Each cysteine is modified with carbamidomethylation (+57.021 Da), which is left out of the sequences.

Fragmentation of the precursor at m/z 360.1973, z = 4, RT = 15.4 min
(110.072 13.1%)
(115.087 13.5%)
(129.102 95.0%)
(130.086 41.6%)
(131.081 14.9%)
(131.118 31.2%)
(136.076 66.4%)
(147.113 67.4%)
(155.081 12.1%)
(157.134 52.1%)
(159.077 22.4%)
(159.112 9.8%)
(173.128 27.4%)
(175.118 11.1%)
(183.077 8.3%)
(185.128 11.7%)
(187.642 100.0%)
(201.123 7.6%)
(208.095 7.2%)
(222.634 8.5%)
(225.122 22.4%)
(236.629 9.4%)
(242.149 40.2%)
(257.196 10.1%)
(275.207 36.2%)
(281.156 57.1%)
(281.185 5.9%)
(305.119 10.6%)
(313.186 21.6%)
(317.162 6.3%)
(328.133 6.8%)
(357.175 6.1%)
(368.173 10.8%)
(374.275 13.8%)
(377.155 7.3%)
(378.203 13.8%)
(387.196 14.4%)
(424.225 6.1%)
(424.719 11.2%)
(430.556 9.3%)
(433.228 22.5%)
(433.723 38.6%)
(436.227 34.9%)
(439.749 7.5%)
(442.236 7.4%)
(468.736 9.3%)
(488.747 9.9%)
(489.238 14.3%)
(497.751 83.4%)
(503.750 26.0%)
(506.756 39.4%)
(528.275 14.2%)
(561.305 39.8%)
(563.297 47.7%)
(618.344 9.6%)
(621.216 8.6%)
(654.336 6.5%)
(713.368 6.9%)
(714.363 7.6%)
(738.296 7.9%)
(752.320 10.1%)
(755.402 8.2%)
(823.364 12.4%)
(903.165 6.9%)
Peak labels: 110.07 imm(H); 129.10 y_1-18; 130.09 y_1-17; 147.11 y_1; 157.13 int(AL-28); 185.13 int(AL); 187.64 y_3^2+; 225.12 b_2-17; 242.15 b_2; 257.20 y_2-18; 275.21 y_2; 313.19 b_3; 374.28 y_3; 378.20 y_6^2+; 433.23 y_7-18^2+; 433.72 y_7-17^2+; 442.24 y_7^2+; 497.75 y_8-18^2+; 506.76 y_8^2+; 563.30 y_9^2+; 618.34 y_5; 654.34 y_11-17^2+; 755.40 y_6
Putative IDs: {"LQALEQHEDVKK": 0.99}
Formula: C62H104N18O21
Calculated monoisotopic mass: 1436.7623 Da
Precursor error: -1.6 ppm
Intensity explained: 56%
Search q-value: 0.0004
Protein match: Titin (PSYICH_LOCUS13344, A0A9P0D1M7)
Position in protein: 2714-2725
Observed mass: 1436.760 Da
Residues whose order the peaks leave open: L1-Q2, E8-D9

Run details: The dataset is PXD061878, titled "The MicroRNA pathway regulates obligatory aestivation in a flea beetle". Organism of origin: Psylliodes chrysocephalus. Conditions of this sample: material: whole body, adult females (pool of 4). The proteins had been digested by trypsin. MS2 spectra: HCD, acquired on Q Exactive.